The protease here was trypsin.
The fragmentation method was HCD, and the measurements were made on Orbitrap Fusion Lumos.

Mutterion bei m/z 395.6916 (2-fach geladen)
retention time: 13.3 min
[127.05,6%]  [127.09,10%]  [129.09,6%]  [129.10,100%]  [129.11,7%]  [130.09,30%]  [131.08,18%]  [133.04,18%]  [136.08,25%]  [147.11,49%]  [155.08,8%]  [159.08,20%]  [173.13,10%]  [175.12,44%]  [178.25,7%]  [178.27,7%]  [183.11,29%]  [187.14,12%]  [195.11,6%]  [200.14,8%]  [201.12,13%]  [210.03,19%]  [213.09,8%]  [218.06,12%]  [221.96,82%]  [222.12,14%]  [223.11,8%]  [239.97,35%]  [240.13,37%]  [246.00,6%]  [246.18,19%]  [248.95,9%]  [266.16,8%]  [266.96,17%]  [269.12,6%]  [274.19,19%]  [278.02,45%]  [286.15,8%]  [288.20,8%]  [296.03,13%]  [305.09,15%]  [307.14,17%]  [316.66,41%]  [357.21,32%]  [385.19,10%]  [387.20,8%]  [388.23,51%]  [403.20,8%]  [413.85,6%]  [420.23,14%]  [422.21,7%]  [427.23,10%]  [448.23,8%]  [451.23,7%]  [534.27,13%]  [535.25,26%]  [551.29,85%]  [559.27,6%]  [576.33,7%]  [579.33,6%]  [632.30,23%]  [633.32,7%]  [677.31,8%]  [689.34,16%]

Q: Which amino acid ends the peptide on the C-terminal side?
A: Lysine, written K.

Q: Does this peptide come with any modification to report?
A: The answer is yes: carbamidomethylation on C6.

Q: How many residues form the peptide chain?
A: Residue count: 7.

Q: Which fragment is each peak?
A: y1-H2O at 129.10; y1 at 147.11; y5²⁺ at 316.66; y1-NH3 at 130.09; y4 at 535.25; y5 at 632.30; b2 at 159.08; imm. C(cam) at 133.04; a2 at 131.08; y2 at 307.14; y6 at 689.34; y3 at 420.23; y3-NH3 at 403.20

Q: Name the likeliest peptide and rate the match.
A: TGPDLC[+57.0215]K
Chance of being right: 99%